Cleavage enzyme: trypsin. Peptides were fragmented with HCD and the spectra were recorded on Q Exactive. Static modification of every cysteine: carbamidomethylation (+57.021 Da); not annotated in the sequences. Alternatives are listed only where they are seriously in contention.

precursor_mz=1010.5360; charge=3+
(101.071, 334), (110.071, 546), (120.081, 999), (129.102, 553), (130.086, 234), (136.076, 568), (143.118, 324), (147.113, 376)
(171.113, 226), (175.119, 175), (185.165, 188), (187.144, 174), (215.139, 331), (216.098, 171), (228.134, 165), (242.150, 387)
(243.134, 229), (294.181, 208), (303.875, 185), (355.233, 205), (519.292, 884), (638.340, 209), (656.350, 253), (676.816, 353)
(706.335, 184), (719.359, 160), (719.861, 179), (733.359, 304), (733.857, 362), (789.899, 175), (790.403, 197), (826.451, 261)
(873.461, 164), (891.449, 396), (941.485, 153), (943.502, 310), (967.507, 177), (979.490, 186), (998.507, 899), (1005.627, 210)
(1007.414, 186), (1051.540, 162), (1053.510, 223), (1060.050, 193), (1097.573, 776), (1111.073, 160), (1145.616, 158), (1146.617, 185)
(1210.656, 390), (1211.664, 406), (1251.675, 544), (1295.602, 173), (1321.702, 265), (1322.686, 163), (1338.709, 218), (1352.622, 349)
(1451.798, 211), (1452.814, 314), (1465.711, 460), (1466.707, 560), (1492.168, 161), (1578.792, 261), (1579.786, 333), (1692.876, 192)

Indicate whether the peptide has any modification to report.
No, none.

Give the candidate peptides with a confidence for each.
- MRQSGAFLSTSEGLILQLVGDAVHPQFK - very high

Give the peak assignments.
147.113 y1; 294.181 y2; 519.292 y4; 656.350 y5; 826.451 y7; 941.485 y8; 998.507 y9; 1097.573 y10; 1210.656 y11; 1338.709 y12; 1451.798 y13; 891.449 b8; 1295.602 b12; 1352.622 b13; 676.816 b13++; 1465.711 b14; 733.359 b14++; 1578.792 b15; 789.899 b15++; 129.102 y1-H2O; 130.086 y1-NH3; 143.118 internal GL-CO; 171.113 internal GL; 216.098 internal QS; 242.150 internal LQ; 355.233 internal ILQ; 101.071 imm. Q; 110.071 imm. H; 120.081 imm. F; 733.857 b14++ 13C; 790.403 b15++ 13C; 1211.664 y11 13C; 1452.814 y13 13C; 1466.707 b14 13C; 1579.786 b15 13C

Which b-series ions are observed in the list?
b8, b12, b13, b14 and b15.

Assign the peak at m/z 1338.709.
The ion y12 accounts for m/z 1338.709: the last 12 residues (QLVGDAVHPQFK), charge 1+.

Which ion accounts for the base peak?
Peak at m/z 120.081, assigned imm. F: the immonium ion of phenylalanine.

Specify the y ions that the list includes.
y1, y2, y4, y5, y7, y8, y9, y10, y11, y12 and y13.